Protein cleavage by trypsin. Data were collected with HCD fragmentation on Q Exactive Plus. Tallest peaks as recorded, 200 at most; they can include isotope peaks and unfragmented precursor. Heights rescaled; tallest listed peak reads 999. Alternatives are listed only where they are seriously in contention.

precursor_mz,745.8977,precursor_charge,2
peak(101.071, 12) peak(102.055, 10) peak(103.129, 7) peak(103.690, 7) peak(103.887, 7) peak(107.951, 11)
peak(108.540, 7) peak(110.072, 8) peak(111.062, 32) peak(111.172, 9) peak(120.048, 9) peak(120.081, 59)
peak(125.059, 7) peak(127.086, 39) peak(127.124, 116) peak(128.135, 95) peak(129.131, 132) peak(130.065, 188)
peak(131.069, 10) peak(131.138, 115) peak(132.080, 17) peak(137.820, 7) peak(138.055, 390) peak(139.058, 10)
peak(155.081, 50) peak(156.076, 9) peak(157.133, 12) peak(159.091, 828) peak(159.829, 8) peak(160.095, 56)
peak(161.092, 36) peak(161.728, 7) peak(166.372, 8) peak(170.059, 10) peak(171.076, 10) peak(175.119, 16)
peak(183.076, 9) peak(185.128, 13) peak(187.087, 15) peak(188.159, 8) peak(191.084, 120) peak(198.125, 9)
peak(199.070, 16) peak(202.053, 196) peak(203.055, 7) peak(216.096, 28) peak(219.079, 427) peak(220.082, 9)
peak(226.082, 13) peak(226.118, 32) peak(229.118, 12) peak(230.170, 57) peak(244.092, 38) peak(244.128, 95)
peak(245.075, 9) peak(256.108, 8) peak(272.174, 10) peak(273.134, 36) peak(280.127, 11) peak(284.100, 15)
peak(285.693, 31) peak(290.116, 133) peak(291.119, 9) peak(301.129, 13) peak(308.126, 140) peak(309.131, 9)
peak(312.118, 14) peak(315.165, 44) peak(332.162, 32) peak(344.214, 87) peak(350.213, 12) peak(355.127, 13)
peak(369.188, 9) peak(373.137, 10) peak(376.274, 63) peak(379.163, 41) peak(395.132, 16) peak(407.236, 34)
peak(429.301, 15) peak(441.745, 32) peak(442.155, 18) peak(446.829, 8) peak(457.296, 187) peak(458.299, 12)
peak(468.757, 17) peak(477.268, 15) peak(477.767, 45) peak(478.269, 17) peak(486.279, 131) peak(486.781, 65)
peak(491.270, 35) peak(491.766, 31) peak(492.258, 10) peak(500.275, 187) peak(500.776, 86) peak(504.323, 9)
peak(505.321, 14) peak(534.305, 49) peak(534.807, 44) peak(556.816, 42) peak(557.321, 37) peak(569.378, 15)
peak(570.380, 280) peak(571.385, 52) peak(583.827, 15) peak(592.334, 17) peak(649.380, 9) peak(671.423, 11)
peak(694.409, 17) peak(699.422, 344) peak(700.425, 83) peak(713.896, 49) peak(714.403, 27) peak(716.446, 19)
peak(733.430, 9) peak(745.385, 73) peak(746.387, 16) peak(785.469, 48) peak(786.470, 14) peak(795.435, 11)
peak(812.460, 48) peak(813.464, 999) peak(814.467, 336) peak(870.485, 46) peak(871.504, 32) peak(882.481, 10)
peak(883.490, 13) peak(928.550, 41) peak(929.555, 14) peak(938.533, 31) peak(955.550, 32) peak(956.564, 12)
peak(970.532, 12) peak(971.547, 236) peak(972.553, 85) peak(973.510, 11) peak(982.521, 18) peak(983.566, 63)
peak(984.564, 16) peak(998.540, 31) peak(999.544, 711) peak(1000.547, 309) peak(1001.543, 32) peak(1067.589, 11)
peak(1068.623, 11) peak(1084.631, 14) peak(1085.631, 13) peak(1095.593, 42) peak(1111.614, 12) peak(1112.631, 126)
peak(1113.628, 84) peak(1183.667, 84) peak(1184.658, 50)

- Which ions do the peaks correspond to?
  161.092 is y2, 308.126 is y3, 379.163 is y4, 344.214 is b1, 457.296 is b2, 570.380 is b3, 699.422 is b4, 813.464 is b5, 999.544 is b6, 1112.631 is b7, 1183.667 is b8, 244.128 is y3-CH4SO, 290.116 is y3-H2O, 315.165 is y4-CH4SO, 982.521 is b6-NH3, 1095.593 is b7-NH3, 429.301 is a2, 671.423 is a4, 785.469 is a5, 971.547 is a6, 1084.631 is a7, 713.896 is precursor-CH4SO++, 157.133 is internal IA-CO, 185.128 is internal IA, 191.084 is internal AM[Oxidation]-CO, 216.096 is internal EN-CO, 219.079 is internal AM[Oxidation], 226.082 is internal EN-H2O, 244.092 is internal EN, 273.134 is internal NW-CO, 301.129 is internal NW, 332.162 is internal IAM[Oxidation], 102.055 is immonium E, 159.091 is immonium W, 230.170 is intact tag, 127.124 is reporter ion, 128.135 is reporter ion, 129.131 is reporter ion, 131.138 is reporter ion, 160.095 is immonium W M+1, 220.082 is internal AM[Oxidation] M+1, 291.119 is y3-H2O M+1, 309.131 is y3 M+1, 458.299 is b2 M+1, 571.385 is b3 M+1, 700.425 is b4 M+1, 714.403 is precursor-CH4SO++ M+1, 786.470 is a5 M+1, 814.467 is b5 M+1, 972.553 is a6 M+1, 1000.547 is b6 M+1, 1001.543 is b6 M+2, 1085.631 is a7 M+1, 1113.628 is b7 M+1

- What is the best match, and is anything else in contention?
  [TMT6plex]-NLLENWIAM[Oxidation]AA
Probability: 99%

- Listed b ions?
  b1, b2, b3, b4, b5, b6, b7 and b8.

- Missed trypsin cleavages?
  Count: 0.

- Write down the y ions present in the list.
  y2, y3 and y4.

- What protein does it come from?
  Anthranilate phosphoribosyltransferase (trpD, A0A3T1CIY9), residues 320 to 330.